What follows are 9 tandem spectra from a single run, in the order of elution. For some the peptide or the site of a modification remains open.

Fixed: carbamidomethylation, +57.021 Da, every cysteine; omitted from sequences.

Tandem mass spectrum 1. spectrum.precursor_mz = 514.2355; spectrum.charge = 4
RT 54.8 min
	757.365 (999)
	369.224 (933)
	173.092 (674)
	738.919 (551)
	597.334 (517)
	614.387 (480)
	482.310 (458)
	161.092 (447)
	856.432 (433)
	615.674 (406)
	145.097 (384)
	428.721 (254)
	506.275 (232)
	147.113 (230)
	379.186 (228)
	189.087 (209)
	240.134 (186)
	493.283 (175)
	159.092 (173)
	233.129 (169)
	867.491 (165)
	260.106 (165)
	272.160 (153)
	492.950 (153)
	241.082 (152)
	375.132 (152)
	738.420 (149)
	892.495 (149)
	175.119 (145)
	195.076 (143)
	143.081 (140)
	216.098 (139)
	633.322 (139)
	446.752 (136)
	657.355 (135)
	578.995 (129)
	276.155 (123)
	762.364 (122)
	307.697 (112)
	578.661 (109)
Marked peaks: {"y1": 147.113, "y5": 633.322, "y6": 762.364, "b2-H2O": 241.082, "W immonium": 159.092}
Proposed peptides:
- EEQEKAWENFEENKDK isolated at M+1 - uncertain

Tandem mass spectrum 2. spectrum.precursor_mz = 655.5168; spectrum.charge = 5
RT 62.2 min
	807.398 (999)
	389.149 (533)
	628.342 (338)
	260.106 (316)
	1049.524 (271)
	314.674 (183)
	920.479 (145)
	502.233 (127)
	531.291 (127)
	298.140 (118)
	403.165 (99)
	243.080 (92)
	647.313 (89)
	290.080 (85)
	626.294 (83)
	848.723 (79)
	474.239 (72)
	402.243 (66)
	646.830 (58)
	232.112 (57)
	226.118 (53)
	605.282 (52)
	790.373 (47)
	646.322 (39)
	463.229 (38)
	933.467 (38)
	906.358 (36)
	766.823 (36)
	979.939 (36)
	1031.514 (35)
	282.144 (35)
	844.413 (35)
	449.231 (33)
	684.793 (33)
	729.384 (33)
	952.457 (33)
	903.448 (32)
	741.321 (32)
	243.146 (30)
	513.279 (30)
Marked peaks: {"y3": 402.243, "y4": 531.291, "y5": 628.342, "y5++": 314.674, "y6": 729.384, "y7": 844.413, "b4": 463.229, "b5": 626.294, "b11++": 684.793, "b16++": 979.939, "y4-H2O": 513.279, "y8-H2O++": 449.231}
Proposed peptides:
- GYNKYPYCNAHYPTTKPTTVADTPENLR isolated at M+2 - probable

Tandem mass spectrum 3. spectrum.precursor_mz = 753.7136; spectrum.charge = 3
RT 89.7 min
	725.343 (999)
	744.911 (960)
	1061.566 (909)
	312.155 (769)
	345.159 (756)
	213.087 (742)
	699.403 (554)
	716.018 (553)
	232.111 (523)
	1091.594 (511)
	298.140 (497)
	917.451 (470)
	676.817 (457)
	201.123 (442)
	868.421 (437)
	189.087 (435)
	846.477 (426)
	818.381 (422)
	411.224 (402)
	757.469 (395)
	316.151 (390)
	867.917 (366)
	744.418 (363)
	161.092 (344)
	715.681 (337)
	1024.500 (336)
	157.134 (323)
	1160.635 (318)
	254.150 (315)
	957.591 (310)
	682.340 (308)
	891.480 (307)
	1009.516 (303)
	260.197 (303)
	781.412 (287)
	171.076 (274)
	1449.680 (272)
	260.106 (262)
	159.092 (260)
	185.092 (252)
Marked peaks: {"y11++": 676.817, "y12": 1449.680, "y12++": 725.343, "y13++": 818.381, "y14++": 867.917, "y15++": 917.451, "y17++": 1024.500, "y18+++": 715.681, "int(VES-H2O)": 298.140, "int(PDV)": 312.155, "int(VES)": 316.151, "int(PDVV)": 411.224, "W immonium": 159.092, "y18+++ M+1": 716.018, "y14++ M+1": 868.421}
Proposed peptides:
- IPDVVVWPHCHDEVESIVK isolated at M+1 - probable

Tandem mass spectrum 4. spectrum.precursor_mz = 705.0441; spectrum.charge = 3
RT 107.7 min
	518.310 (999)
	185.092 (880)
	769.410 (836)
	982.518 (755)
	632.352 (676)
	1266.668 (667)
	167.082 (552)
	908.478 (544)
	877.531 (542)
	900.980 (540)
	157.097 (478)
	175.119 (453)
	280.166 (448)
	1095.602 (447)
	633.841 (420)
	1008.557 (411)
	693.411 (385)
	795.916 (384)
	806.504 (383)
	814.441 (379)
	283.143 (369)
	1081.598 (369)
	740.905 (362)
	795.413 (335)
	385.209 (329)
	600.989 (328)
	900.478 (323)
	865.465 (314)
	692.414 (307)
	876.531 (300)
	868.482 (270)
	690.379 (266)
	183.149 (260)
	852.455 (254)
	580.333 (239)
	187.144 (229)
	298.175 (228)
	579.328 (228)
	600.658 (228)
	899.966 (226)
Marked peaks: {"y1": 175.119, "y4": 518.310, "y5": 632.352, "y6": 769.410, "y7": 868.482, "y8": 982.518, "y9": 1081.598, "y11": 1266.668, "y11++": 633.841, "y12++": 690.379, "y13++": 740.905, "y14++": 814.441, "y16++": 908.478, "b2": 185.092, "b3": 298.175, "b4": 385.209, "y16-NH3++": 899.966, "b2-H2O": 167.082, "b3-H2O": 280.166, "a2": 157.097}
Proposed peptides:
- PSISTFTLGQVNVHNPFVR - secure

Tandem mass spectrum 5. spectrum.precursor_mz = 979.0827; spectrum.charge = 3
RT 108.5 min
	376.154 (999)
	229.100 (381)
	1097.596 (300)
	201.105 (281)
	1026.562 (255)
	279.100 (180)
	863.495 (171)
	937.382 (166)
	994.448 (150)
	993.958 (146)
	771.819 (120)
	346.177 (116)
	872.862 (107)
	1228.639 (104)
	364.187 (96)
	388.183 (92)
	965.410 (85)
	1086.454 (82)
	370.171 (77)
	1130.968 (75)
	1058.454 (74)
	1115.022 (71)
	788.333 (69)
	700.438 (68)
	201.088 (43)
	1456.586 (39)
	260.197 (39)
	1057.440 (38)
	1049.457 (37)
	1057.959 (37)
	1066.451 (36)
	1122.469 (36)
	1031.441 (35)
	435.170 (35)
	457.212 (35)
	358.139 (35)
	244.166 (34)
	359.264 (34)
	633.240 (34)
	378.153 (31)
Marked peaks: {"y2": 279.100, "y3": 376.154, "b4": 388.183, "b18++": 965.410, "b20++": 1066.451, "b21++": 1130.968, "y3-H2O": 358.139, "y20-H2O++": 1086.454, "b4-H2O": 370.171, "b14-NH3": 1456.586, "b20-H2O++": 1057.440, "int(PMVE)": 457.212}
Proposed peptides:
- QTGTPPYCDGTHASPMVEMAEIGQPME isolated at M+1 - uncertain
- QTGTPPYCDGTHASPMVEMAEIGQ[Deamidated]PME - outside chance
The 1 Da shift has two readings: isotope or deamidation.

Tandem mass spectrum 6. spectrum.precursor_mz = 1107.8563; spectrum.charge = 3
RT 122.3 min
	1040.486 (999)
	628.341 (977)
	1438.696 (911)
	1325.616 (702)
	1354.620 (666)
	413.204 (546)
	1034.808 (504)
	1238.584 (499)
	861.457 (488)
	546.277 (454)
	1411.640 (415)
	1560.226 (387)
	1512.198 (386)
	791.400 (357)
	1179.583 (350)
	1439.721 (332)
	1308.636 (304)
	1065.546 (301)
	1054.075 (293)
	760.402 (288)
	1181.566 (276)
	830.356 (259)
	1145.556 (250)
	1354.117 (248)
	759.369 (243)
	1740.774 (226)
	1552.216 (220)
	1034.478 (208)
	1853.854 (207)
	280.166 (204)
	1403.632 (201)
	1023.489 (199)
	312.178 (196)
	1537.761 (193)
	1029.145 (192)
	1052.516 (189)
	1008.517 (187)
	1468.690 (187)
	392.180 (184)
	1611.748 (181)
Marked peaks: {"y2": 312.178, "y4": 546.277, "y6": 760.402, "y7": 861.457, "y8": 1008.517, "y9": 1065.546, "y10": 1179.583, "y11": 1308.636, "y14": 1611.748, "y15": 1740.774, "y16": 1853.854, "y18++": 1052.516, "y19++": 1145.556, "y23++": 1354.117, "y24++": 1411.640, "y27++": 1560.226, "y27+++": 1040.486, "b3-H2O": 280.166, "int(PSLD)": 413.204, "y23++ M+1": 1354.620}
Proposed peptides:
- SLPSLDSSQDWHLLESSEENGFTTLSFHR isolated at M+2 - secure

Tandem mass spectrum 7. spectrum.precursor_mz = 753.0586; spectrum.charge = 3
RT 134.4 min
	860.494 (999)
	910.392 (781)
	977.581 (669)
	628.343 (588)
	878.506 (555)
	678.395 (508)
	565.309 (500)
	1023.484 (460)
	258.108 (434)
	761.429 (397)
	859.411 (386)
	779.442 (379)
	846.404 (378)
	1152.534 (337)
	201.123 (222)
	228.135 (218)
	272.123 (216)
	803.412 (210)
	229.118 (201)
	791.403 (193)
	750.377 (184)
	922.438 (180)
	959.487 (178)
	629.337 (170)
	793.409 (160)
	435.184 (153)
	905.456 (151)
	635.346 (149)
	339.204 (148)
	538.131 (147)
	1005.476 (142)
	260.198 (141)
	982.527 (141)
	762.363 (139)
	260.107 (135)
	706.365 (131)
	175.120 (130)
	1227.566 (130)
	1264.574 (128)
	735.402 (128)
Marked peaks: {"y2": 260.198, "y5": 635.346, "y6": 750.377, "y7": 910.392, "y8": 1023.484, "y9": 1152.534, "b5": 565.309, "b6": 678.395, "b7": 779.442, "b8": 878.506, "b9": 977.581, "y7-CH4SO": 846.404, "y8-CH4SO": 959.487, "y8-H2O": 1005.476, "b3-H2O": 339.204, "b7-H2O": 761.429, "b8-H2O": 860.494, "b14-NH3++": 803.412, "int(TV)": 201.123, "int(VQ)": 228.135, "int(DL)": 229.118, "int(QE)": 258.108, "int(CDM[Oxidation]D)": 538.131}
Proposed peptides:
- [Carbamyl]-VTLAHLTVVQELCDM[Oxidation]DLLK - favoured

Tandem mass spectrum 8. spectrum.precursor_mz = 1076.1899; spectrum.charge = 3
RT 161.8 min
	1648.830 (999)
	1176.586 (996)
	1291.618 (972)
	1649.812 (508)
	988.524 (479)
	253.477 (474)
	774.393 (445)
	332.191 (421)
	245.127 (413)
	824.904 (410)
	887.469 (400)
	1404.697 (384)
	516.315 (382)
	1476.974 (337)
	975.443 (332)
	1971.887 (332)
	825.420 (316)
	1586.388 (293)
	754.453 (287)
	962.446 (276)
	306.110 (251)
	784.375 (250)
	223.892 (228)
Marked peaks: {"y3": 332.191, "y5": 516.315, "y7": 774.393, "y8": 887.469, "y9": 988.524, "y11": 1176.586, "y12": 1291.618, "y13": 1404.697, "y15": 1648.830, "y15++": 824.904, "y26+++": 962.446, "int(PF)": 245.127}
Proposed peptides:
- EIPENFAVTSEMVEPFLDGMTLEEAINAK isolated at M+2 - probable

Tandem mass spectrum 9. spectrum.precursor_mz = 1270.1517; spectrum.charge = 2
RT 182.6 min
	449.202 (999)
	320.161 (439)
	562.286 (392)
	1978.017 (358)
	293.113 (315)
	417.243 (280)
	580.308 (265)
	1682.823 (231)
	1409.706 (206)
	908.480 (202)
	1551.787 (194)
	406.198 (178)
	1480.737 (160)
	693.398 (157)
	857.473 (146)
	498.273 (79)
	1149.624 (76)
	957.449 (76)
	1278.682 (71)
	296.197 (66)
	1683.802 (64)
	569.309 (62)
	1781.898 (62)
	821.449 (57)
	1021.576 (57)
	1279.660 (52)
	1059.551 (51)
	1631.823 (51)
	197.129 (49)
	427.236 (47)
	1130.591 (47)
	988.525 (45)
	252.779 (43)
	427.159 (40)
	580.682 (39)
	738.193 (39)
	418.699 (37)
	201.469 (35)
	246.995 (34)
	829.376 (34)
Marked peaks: {"y4": 417.243, "y5": 580.308, "y6": 693.398, "y7": 821.449, "y8": 908.480, "y9": 1021.576, "y10": 1149.624, "y11": 1278.682, "y12": 1409.706, "y13": 1480.737, "y14": 1551.787, "y15": 1682.823, "y16": 1781.898, "y18": 1978.017, "b2": 320.161, "b3": 449.202, "b4": 562.286, "b7": 857.473, "b8": 988.525, "b9": 1059.551, "b10": 1130.591, "b14": 1631.823, "int(PV)": 197.129, "int(YE)": 293.113, "int(PVV)": 296.197, "int(YEL)": 406.198, "int(PVVM)": 427.236, "int(PVVMA)": 498.273, "int(PVVMAA)": 569.309}
Proposed peptides:
- [Carbamyl]-LYELPVVMAAMEQLSQIYGNVK - probable

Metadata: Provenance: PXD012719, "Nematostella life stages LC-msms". Sample organism: Nematostella vectensis. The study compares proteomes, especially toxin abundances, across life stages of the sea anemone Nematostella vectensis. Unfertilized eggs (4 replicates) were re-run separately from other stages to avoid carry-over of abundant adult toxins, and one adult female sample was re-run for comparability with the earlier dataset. Peptides were produced with trypsin as the protease. Instrument: Q Exactive, HCD.